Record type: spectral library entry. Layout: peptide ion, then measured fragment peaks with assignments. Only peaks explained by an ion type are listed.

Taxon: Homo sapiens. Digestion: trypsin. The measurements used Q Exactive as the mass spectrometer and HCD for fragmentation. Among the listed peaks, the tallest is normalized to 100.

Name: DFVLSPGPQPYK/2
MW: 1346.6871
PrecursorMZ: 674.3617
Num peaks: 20
101.072 27 Q immonium
120.082 40 F immonium
129.104 46 y1-H2O
130.088 20 y1-NH3
136.077 19 Y immonium
147.114 58 y1
235.111 68 a2
242.116 8 internal-SPG
263.103 100 b2
362.173 49 b3
380.196 20 internal-PGPQ
393.715 9 y7++
407.234 20 y3
562.292 8 b5
665.845 10 prec-NH3++
689.361 17 y6
786.424 80 y7
873.458 42 y8
986.540 35 y9
1085.609 12 y10
P(correct): 99%

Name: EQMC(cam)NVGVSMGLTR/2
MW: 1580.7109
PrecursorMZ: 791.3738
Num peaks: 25
133.045 9 C(cam) immonium
175.121 33 y1
176.122 3 y1 isotope
226.120 18 internal-GVS-H2O
240.099 21 b2-H2O
241.086 5 b2-NH3
244.133 10 internal-GVS
258.109 23 b2
276.170 7 y2
371.138 15 b3-H2O
374.156 5 internal-C(cam)NV
389.156 4 b3
406.131 8 internal-MC(cam)N
446.280 11 y4
577.326 7 y5
664.350 38 y6
718.339 5 y13-NH3++
744.290 12 b6-H2O
763.426 13 y7
802.421 3 y8-H2O
820.442 100 y8
919.520 21 y9
1033.551 24 y10
1193.600 24 y11
1324.639 21 y12
P(correct): 99%

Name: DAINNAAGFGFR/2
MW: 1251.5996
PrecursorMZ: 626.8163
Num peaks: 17
87.056 15 N immonium
88.040 22 a1
120.082 88 F immonium
159.078 25 a2
175.121 41 y1
187.073 38 b2
272.168 20 a3
352.169 27 internal-FGF
379.210 21 y3
414.209 14 b4
581.271 16 b6-H2O
583.305 57 y5
654.341 72 y6
725.375 38 y7
839.429 42 y8
936.442 22 y9-NH3
953.469 100 y9
P(correct): 99%

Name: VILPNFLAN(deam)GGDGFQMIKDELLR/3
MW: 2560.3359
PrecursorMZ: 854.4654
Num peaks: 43
183.152 6 internal-LP-CO
184.111 7 internal-PN-CO
185.167 76 a2
211.147 6 internal-LP
212.105 55 internal-PN
213.162 100 b2
288.208 6 y2
326.250 9 b3
359.175 58 internal-PNF
375.208 8 internal-NFL
472.259 21 internal-LPNF
530.341 19 y4
645.363 20 y5
658.328 15 internal-PNFLAN(deam)
675.373 19 y11++
746.046 27 y20+++
761.398 5 y13++
773.462 31 y6
783.743 10 y21+++
789.913 41 y14++
847.424 44 y15++
873.950 6 y16-H2O++
882.938 79 y16++
886.549 19 y7
939.480 43 y17++
1004.496 5 y18-NH3++
1013.013 32 y18++
1017.595 20 y8
1070.034 18 y19++
1070.533 33 y19++ isotope
1109.537 7 y20-H2O++
1110.050 13 y20-NH3++
1118.553 64 y20++
1145.633 16 y9
1175.097 9 y21++
1175.595 14 y21++ isotope
1292.689 5 y10
1349.734 26 y11
1464.725 5 y12
1521.765 6 y13
1578.780 25 y14
1693.798 17 y15
1764.825 19 y16
P(correct): 98%